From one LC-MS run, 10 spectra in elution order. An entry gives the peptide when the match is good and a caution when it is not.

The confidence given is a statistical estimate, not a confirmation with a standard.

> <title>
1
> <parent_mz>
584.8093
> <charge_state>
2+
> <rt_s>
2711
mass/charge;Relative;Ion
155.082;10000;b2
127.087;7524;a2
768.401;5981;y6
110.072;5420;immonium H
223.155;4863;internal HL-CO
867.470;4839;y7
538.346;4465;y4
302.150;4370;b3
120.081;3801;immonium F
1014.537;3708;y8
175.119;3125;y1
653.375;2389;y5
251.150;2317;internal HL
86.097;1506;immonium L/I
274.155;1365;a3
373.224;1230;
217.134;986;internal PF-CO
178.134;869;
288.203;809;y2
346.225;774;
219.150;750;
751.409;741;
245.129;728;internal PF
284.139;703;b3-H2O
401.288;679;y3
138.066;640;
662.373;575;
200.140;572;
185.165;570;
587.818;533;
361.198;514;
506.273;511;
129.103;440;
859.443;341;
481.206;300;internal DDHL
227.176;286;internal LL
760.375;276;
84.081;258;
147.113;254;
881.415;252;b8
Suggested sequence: GPFVDDHLLR
Posterior probability: 0.99
Mods: none | Calculated monoisotopic mass: 1167.6037 Da | Precursor error: +0.3 ppm | Protein match: 30S ribosomal protein S19 (rpsS, A0ACD4B4A0)

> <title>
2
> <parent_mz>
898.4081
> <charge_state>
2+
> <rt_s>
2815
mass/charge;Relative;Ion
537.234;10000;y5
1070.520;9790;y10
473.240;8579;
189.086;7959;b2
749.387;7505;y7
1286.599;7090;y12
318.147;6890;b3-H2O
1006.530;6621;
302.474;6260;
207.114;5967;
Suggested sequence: STFSSSEGTYVLGEGM(ox)K
Posterior probability: 0.90
Mods: oxidation on M16 | Calculated monoisotopic mass: 1794.7982 Da | Precursor error: +1.9 ppm

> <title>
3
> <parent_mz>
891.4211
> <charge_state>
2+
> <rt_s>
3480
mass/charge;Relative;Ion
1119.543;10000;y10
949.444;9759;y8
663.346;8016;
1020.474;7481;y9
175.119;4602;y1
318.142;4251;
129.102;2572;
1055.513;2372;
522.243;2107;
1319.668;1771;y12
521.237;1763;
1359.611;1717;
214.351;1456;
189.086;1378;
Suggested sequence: EFADTVVAPQAYEADR
Posterior probability: 0.90
Mods: none | Calculated monoisotopic mass: 1780.8268 Da | Precursor error: +0.5 ppm

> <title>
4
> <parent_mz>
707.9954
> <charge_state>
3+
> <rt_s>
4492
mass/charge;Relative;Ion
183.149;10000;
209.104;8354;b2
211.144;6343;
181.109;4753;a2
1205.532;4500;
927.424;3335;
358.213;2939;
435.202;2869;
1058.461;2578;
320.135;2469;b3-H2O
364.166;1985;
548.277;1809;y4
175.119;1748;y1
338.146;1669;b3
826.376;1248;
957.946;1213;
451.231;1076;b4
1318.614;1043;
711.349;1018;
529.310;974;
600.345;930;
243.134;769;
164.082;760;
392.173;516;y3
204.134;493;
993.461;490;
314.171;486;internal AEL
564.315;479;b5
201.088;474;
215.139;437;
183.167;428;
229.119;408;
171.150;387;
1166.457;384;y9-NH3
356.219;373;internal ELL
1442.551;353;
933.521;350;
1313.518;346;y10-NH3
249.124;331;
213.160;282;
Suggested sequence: HAELLVEFFEDEDRGC(cam)R
Posterior probability: 0.90
Mods: carbamidomethylation on C16 | Calculated monoisotopic mass: 2120.9586 Da | Precursor error: +2.7 ppm

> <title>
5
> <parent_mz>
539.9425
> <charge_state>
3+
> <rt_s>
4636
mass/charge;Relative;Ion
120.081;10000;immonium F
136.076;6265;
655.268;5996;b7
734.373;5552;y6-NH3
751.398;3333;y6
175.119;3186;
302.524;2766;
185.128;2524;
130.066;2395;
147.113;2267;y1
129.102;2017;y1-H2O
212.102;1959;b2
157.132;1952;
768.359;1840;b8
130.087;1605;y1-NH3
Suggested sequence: NPADAADLVQETFVK
Posterior probability: 0.90
Mods: none | Calculated monoisotopic mass: 1616.8046 Da | Precursor error: +0.7 ppm

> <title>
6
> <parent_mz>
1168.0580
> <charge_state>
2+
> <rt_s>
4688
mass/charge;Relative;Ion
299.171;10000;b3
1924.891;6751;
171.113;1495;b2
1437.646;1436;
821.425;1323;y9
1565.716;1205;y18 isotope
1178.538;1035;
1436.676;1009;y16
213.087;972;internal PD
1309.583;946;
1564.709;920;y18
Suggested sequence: VAQLPDFGAGAMSGPDGGSGVSVMK
Posterior probability: 0.60

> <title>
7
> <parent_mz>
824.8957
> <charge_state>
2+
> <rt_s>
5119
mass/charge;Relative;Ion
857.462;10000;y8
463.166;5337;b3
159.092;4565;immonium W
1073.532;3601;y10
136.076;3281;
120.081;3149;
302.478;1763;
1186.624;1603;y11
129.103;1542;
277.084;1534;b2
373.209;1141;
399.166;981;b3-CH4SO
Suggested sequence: M(ox)EWITDPSAGAWLR
Posterior probability: 0.90
Mods: oxidation on M1 | Calculated monoisotopic mass: 1647.7715 Da | Precursor error: +3.2 ppm

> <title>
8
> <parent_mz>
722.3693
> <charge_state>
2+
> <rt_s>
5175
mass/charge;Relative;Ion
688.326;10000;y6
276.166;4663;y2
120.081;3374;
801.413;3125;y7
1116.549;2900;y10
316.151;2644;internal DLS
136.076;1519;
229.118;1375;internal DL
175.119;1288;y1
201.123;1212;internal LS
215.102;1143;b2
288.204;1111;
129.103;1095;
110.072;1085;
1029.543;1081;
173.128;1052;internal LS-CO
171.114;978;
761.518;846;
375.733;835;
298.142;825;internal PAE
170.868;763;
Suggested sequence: VDLSDLLPAEDTR
Posterior probability: 0.99
Mods: none | Calculated monoisotopic mass: 1442.7253 Da | Precursor error: -0.9 ppm | Protein match: Uncharacterized protein (NMQ05_11275, A0ACD4B225)

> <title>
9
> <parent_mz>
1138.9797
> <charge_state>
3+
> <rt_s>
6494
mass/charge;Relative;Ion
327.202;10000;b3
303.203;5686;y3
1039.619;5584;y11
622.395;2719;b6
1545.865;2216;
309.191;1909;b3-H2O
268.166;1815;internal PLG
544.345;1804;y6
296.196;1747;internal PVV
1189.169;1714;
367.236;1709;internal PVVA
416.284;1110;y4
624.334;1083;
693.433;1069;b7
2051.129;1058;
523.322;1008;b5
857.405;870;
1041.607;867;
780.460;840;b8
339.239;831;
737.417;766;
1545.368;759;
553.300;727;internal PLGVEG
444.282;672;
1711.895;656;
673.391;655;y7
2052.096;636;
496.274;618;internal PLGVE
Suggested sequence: TPKPVVASGGISSLDDIAALRDLVPLGVEGAIVGK
Posterior probability: 0.90
Mods: none | Calculated monoisotopic mass: 3413.9134 Da | Precursor error: +1.1 ppm

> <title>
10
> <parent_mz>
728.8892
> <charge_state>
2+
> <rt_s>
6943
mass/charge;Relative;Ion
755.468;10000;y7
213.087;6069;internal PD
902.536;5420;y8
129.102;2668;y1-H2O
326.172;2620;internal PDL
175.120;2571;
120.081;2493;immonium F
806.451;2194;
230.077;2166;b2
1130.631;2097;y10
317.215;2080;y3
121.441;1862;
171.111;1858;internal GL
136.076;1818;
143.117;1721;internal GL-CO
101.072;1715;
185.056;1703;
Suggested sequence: DNPDLFPILDGLK
Posterior probability: 0.90
Mods: none | Calculated monoisotopic mass: 1455.7609 Da | Precursor error: +2.0 ppm

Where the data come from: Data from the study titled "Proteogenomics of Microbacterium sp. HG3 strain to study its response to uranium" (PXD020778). The sample material stems from Microbacterium sp. Conditions of this sample: strain: HG3. The enzyme used for digestion was trypsin. The data come from Q Exactive HF.